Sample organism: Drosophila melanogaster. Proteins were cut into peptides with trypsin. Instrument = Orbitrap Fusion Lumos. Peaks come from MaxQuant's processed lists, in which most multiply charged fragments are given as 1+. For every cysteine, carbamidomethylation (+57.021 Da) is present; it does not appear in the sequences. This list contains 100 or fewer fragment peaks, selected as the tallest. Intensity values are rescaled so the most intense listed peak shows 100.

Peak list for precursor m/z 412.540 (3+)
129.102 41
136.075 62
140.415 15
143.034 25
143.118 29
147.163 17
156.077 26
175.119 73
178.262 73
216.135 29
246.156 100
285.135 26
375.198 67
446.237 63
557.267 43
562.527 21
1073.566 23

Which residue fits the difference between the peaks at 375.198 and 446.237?
A residue mass of 71.037, that of alanine (A), matches the observed gap of 71.039.

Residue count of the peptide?
The peptide has 11 residues.

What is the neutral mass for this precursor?
1234.598 Da, calculated as (m/z − 1.00728) × 3.

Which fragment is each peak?
175.119,y1 +R
246.156,y2 +A
375.198,y3 +E
446.237,y4 +A
216.135,b2 +SK
557.267,y5-17

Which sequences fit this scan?
SKM[+15.9949]LADQAEAR
Estimated probability: 99%
Could also be: n/a

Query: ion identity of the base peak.
The signal at m/z 246.156 corresponds to y2, namely the last 2 residues (AR), charge 1+.

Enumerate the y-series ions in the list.
y1, y2, y3 and y4.

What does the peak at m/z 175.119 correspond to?
Ion y1 is the peak at m/z 175.119: the last residue (R), charge 1+.